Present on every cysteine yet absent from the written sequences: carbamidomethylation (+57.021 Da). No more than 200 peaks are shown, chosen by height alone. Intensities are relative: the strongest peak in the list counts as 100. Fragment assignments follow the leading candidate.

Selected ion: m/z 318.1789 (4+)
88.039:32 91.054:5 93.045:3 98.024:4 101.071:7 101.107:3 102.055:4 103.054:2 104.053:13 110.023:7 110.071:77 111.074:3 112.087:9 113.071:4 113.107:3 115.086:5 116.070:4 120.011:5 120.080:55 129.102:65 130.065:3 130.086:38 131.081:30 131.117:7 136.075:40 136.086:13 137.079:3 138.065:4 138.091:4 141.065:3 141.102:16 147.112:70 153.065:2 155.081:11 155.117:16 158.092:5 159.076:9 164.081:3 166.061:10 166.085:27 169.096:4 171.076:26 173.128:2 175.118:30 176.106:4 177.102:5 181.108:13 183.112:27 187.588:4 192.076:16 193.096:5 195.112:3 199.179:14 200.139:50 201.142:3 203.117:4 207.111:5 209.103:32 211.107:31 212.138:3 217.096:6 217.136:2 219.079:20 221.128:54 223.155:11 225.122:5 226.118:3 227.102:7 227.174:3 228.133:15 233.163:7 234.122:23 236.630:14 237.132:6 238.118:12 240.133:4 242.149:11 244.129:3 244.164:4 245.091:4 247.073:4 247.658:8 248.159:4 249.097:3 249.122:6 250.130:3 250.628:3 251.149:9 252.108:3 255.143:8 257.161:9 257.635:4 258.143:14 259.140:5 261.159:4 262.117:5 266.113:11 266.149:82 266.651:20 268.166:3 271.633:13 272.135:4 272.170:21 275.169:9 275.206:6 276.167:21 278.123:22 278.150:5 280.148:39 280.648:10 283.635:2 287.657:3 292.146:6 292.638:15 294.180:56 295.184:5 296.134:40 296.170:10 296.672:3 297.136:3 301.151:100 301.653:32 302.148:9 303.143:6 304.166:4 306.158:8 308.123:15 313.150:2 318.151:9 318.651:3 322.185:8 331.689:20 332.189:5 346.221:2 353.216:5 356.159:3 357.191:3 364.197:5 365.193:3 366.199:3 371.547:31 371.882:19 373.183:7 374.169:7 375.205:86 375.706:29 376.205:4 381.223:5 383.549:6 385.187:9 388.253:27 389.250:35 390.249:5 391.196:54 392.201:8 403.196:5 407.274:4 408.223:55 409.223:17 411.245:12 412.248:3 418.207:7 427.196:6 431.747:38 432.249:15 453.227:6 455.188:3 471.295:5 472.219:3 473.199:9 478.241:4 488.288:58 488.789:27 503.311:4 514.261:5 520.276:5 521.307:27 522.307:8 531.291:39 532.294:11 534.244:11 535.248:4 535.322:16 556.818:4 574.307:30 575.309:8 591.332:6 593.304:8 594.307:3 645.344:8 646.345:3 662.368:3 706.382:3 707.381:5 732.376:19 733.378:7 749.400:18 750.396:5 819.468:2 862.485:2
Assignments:
m/z 147.112: y1 +K
m/z 261.159: y2 +N
m/z 131.081: y2++
m/z 521.307: y4 +FL
m/z 391.196: b3 +YLN
m/z 749.400: b6 +TTR
m/z 375.205: b6++
m/z 129.102: y1-H2O
m/z 130.086: y1-NH3
m/z 244.129: y2-NH3
m/z 381.223: y6-NH3++
m/z 862.485: y7-NH3
m/z 431.747: y7-NH3++
m/z 259.140: b2-H2O
m/z 373.183: b3-H2O
m/z 374.169: b3-NH3
m/z 732.376: b6-NH3
m/z 101.107: K immonium
m/z 112.087: R-NH3 immonium
m/z 120.080: F immonium
m/z 136.075: Y immonium
m/z 137.079: Y immonium 13C
m/z 375.706: b6++ 13C
m/z 376.205: b6++ 13C2
m/z 392.201: b3 13C
m/z 432.249: y7-NH3++ 13C
m/z 522.307: y4 13C
m/z 733.378: b6-NH3 13C
Top candidate: YLNTTRFLNK
P(correct): 90%
Precursor mass error: -1.0 ppm
Matched intensity: 24%
Bond coverage: 4 of 9
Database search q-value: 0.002
Protein match: HMCN (MEDL_63233, A0A8S3VBR5)
Organism: Mytilus edulis
Neutral mass: 1268.686 Da
Residues whose order the peaks leave open: Y1-N3, T4-R6, F7-L8

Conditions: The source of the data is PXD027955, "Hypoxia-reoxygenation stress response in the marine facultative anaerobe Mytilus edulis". Species of origin: Mytilus edulis. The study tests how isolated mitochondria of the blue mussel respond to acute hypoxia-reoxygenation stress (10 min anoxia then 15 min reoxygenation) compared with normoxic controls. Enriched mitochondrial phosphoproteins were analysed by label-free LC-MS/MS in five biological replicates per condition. Experimental condition: material: digestive gland mitochondria; extract: phosphoprotein enrichment; treatment: hypoxia-reoxygenation (10 min anoxia, 15 min reoxygenation). The sample was digested using trypsin. MS used: Q Exactive.